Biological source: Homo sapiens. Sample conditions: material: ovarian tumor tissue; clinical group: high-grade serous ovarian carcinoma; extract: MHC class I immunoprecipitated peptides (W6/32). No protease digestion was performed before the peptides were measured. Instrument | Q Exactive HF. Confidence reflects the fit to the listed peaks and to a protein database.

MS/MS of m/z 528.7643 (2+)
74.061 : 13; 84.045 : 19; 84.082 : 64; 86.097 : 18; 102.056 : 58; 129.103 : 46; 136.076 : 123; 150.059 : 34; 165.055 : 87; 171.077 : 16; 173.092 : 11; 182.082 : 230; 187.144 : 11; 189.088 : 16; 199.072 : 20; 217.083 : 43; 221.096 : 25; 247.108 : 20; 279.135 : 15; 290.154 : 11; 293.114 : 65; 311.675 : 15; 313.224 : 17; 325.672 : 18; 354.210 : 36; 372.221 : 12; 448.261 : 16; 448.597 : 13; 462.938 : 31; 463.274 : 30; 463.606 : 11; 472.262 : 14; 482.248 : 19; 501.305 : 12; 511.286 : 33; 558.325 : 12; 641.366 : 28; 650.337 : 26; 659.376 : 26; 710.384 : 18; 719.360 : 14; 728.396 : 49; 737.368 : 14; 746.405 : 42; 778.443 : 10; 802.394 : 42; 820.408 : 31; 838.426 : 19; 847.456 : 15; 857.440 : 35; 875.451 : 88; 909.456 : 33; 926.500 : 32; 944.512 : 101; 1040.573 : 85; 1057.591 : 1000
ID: KLASTGTSEY, probability 0.99
Mods: none | Formula: C45H73N11O18 | Error: +0.5 ppm | Backbone bonds with an ion: 6 of 9 | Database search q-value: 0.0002 | Taxon: Homo sapiens | Measured neutral mass: 1055.514 Da
Peak labels: imm(T) at 74.06, imm(E-H2O) at 84.05, imm(K-NH3) at 84.08, imm(L/I) at 86.10, imm(E) at 102.06, imm(Y) at 136.08, y1 at 182.08, y2-H2O at 293.11, b3 at 313.22, b5 at 501.31, b6 at 558.33, b7-H2O at 641.37, b7 at 659.38, b8-H2O at 728.40, b8 at 746.41, a9 at 847.46, b9-H2O at 857.44, b9 at 875.45
Probably co-isolated: NPRNPASTAM (2+), giving y1 at 150.06, y2 at 221.10, b4 at 482.25, b6 at 650.34, b7 at 737.37, b9 at 909.46